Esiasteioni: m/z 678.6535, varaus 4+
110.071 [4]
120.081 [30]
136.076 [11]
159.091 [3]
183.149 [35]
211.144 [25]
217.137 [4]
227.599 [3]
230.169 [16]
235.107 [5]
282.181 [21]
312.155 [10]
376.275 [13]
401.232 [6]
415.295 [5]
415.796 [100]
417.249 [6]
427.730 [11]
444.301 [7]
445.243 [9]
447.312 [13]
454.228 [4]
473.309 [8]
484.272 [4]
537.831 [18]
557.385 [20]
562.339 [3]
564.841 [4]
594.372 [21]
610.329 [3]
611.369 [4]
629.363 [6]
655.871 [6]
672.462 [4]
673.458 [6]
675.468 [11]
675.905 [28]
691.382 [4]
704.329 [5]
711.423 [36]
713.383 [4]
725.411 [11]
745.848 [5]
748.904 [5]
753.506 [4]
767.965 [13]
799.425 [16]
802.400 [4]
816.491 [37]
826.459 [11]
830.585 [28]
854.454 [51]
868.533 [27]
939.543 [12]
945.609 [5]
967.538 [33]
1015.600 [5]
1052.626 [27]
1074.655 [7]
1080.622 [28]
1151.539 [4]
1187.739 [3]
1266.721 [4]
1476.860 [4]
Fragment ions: y1 +K[+229.1629] at 376.275; y3 +PK[+229.1629] at 830.585; y3(2+) at 415.796; y4 +D at 945.609; y4(2+) at 473.309; y5 +E at 1074.655; y5(2+) at 537.831; y6 +I at 1187.739; y6(2+) at 594.372; y7(2+) +Y at 675.905; y8(2+) +A at 711.423; y9(2+) +L at 767.965; y10(2+) +P at 816.491; b3 +MLR at 401.232; b5 +PL at 611.369; b6 +N at 725.411; b7 +E at 854.454; b7(2+) at 427.730; b8 +L at 967.538; b8(2+) at 484.272; b9 +L at 1080.622; a2 at 217.137; a7 at 826.459; a8 at 939.543; a9 at 1052.626; int PL-28 at 183.149; int PL at 211.144; int AY at 235.107; int PLA at 282.181; int PLAY at 445.243; int PLNE at 454.228; imm Y at 136.076; cleaved tag at 230.169
Peptide call: MLRPLNELLPLAYIEDPK[+229.1629]K[+229.1629]
Estimated confidence: 99%
PTMs: a TMT 6/10/11-plex tag on K18 and a TMT 6/10/11-plex tag on K19; Monoisotopic mass: 2710.5861 Da; Matched intensity: 73%; Backbone bonds with an ion: 14 of 18; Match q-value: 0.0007; Protein: Murinoglobulin-1 (Mug1, P28665); Residues: 154-172; Species: Mus musculus; Neutral mass: 2710.585 Da; Residues whose order the peaks leave open: M1-R3, P4-L5, P17-K18

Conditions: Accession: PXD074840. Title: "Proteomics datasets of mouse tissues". The sample under study is from Mus musculus. Conditions of this sample: strain: C57BL/6N; sex: male and female mixed in TMT set. The enzyme used for digestion was trypsin. Measured on Orbitrap Exploris 240 (HCD).